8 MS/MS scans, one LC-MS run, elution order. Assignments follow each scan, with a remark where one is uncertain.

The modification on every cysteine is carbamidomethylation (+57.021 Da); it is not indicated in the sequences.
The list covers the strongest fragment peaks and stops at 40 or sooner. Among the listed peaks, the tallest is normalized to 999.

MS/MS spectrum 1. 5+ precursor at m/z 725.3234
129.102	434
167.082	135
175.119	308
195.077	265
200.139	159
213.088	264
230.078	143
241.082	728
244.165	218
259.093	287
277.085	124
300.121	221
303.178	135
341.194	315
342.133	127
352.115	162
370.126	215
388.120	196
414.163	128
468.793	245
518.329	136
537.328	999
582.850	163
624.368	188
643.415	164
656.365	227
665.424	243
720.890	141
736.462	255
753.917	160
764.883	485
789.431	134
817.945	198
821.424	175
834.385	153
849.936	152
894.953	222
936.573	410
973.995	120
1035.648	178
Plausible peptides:
- QEEEEMDFRSGSPSDNSGAEEM[+15.9949]EVSLAKPKHR (75%)
- QEEEEM[+15.9949]DFRSGSPSDNSGAEEMEVSLAKPKHR (10%)
The fragments leave the site open.
Neutral mass: 3621.581 Da
Peak identities under the best match:
175.119: y1
537.328: y4
665.424: y5
736.462: y6
936.573: y8
468.793: y8²⁺
1035.648: y9
518.329: y9²⁺
582.850: y10²⁺
656.365: y11²⁺
720.890: y12²⁺
624.368: y11-CH4SO²⁺
241.082: b2-NH3
370.126: b3-NH3
200.139: int. AK
230.078: int. DN
259.093: int. EE
277.085: int. EM[+15.9949]
300.121: int. PSD
414.163: int. PSDN

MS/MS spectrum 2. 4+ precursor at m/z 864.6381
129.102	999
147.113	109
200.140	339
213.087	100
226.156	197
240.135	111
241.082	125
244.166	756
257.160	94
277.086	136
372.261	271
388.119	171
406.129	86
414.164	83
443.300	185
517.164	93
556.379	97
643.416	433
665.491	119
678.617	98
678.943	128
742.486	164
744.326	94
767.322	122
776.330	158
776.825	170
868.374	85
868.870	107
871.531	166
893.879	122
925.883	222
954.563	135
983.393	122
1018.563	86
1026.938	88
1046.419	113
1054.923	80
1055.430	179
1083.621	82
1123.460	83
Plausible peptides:
- KQEEEEMDFR[+14.0157]SGSPSDNSGAEEMEVSLAKPK (75%)
Neutral mass: 3454.523 Da
Peak identities:
147.113: y1
244.166: y2
372.261: y3
443.300: y4
556.379: y5
643.416: y6
742.486: y7
871.531: y8
257.160: b2
129.102: y1-H2O
226.156: y2-H2O
240.135: b2-NH3
414.164: int. PSDN

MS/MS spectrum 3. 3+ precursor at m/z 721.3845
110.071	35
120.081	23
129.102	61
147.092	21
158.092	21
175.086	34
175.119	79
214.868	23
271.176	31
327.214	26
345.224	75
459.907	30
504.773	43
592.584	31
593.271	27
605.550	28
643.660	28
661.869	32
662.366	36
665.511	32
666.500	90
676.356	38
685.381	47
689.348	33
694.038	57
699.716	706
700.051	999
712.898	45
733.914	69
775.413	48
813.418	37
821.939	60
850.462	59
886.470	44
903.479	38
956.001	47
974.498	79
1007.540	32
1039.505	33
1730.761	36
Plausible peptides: unknown
Neutral mass: 2161.132 Da

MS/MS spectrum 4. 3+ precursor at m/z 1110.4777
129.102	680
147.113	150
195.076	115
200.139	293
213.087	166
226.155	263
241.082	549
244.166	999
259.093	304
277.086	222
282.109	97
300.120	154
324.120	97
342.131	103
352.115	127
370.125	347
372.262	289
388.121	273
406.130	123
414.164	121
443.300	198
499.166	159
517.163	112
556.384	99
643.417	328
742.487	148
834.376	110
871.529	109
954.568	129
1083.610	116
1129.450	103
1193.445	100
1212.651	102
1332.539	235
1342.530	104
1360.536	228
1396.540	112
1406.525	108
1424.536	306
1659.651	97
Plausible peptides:
- QEEEEM[+15.9949]DFRSGSPSDNSGAEEMEVSLAKPK (90%)
Mods: oxidation on M6; Molecular formula: C135H213N37O57S2; Matched intensity: 74%; Neutral mass: 3328.411 Da
Peak identities:
147.113: y1
244.166: y2
372.262: y3
443.300: y4
556.384: y5
643.417: y6
742.487: y7
871.529: y8
129.102: y1-H2O
226.155: y2-H2O
241.082: b2-NH3
370.125: b3-NH3
499.166: b4-NH3
1193.445: b9-NH3
1424.536: b12-NH3
200.139: int. AK
259.093: int. EE
277.086: int. EM[+15.9949]
282.109: int. PSD-H2O
300.120: int. PSD
388.121: int. EEM[+15.9949]-H2O
406.130: int. EEM[+15.9949]
414.164: int. PSDN

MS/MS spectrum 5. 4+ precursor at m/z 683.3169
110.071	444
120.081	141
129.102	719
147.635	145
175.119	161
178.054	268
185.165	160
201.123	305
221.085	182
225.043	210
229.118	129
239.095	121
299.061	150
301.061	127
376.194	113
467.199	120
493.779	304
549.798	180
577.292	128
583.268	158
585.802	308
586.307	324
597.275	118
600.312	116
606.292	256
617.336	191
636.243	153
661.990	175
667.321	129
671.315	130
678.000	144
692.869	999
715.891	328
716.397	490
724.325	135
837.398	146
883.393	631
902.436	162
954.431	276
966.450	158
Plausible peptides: unknown
Neutral mass: 2729.238 Da

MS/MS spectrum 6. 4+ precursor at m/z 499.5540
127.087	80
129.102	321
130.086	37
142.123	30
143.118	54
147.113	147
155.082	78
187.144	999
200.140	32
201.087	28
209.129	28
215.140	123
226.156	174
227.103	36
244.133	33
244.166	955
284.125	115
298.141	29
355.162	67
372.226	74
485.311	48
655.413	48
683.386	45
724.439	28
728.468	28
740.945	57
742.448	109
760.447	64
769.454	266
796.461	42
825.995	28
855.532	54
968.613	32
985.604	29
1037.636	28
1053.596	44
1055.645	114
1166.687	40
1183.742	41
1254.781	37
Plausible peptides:
- TLGPEAKSLLSGLLKKDPK (90%)
Mods: none; Molecular formula: C90H159N23O27; Matched intensity: 74%; Neutral mass: 1994.187 Da
Peak identities:
147.113: y1
244.166: y2
728.468: y6
985.604: y9
215.140: b2
129.102: y1-H2O
130.086: y1-NH3
226.156: y2-H2O
187.144: a2
127.087: int. GP-CO
155.082: int. GP
200.140: int. AK
201.087: int. EA
227.103: int. PE
284.125: int. GPE
298.141: int. PEA
355.162: int. GPEA
372.226: int. KKD
485.311: int. LKKD

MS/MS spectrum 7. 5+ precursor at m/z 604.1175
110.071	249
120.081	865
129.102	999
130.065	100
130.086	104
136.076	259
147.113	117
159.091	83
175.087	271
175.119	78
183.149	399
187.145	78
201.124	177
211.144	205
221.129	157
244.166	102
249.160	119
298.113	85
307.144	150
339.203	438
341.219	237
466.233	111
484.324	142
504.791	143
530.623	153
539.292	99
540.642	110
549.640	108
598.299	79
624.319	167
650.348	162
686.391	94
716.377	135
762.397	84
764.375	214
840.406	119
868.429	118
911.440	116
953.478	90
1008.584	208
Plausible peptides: unassigned
Neutral mass: 3015.551 Da

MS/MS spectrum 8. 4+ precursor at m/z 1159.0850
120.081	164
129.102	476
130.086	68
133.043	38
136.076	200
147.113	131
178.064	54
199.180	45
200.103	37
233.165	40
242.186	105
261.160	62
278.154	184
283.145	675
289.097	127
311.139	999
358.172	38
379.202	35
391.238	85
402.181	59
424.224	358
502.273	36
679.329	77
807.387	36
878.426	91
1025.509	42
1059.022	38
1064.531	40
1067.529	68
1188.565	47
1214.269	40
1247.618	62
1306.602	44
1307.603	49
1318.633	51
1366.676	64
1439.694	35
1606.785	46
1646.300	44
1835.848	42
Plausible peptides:
- YFLLKNDGTFIGYKERPQDVDQREAPLNNFSVAQCQLMK (90%)
Mods: only the fixed ones; Molecular formula: C206H318N56O62S2; Matched intensity: 86%; Neutral mass: 4632.311 Da
Peak identities:
147.113: y1
278.154: y2
391.238: y3
679.329: y5
807.387: y6
878.426: y7
1064.531: y9
1439.694: y12
1067.529: y18²⁺
311.139: b2
424.224: b3
129.102: y1-H2O
130.086: y1-NH3
502.273: y4-NH3
1059.022: y18-NH3²⁺
283.145: a2
200.103: int. AQ
233.165: int. FL-CO
242.186: int. LK
261.160: int. FL
289.097: int. QC
358.172: int. KND
402.181: int. CQL
120.081: F immonium
133.043: C(cam) immonium
136.076: Y immonium

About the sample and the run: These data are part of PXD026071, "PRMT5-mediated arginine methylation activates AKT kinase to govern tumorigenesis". The sample originates from Homo sapiens. Experimental condition: strain: HEK293T; material: cells; genotype: HA-AKT1 overexpression; time: 48 h post transfection; extract: HA immunoprecipitation, AKT1 gel band. For digestion, trypsin was used. Mass spectrometer: Orbitrap Fusion Lumos. Fragmentation method: HCD.